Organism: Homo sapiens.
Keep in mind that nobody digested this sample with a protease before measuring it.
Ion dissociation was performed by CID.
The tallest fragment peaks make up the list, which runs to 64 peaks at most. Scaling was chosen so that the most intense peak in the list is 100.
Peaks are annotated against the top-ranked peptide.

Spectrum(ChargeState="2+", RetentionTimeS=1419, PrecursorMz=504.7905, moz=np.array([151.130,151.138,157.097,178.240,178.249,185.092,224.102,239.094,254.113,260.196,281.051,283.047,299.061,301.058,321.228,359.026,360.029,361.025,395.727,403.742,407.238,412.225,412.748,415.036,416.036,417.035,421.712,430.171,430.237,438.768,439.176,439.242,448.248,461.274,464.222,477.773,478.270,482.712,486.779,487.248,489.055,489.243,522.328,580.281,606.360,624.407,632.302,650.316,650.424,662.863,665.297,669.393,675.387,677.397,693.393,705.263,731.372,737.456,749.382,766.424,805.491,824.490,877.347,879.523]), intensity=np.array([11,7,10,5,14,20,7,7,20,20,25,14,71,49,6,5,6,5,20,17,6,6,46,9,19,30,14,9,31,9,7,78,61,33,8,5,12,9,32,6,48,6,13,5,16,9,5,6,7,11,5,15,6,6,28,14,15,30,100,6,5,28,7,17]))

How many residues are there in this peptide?
Number of residues: 9.

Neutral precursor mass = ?
1007.566 Da, found by subtracting 1.00728 from the m/z and multiplying the difference by 2.

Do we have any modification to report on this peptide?
The answer is no.

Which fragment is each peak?
260.196 y2 +KL | 522.328 y4 +YV | 650.424 y5 +K | 737.456 y6 +S | 824.490 y7 +S | 412.748 y7^2 | 461.274 y8^2 +P | 185.092 b2 +SP | 487.248 b5 +SSK | 650.316 b6 +Y | 749.382 b7 +V | 439.242 b8^2 +K | 403.742 y7-18^2 | 254.113 b3-18 | 632.302 b6-18 | 731.372 b7-18 | 430.237 b8-18^2 | 157.097 a2

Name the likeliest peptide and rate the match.
SPSSKYVKL
Certainty: 0.99

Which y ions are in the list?
y2, y4, y5, y6, y7 and y8.

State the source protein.
BTB/POZ domain-containing adapter for CUL3-mediated RhoA degradation protein 3 (KCTD10, Q9H3F6), residues 28 to 36.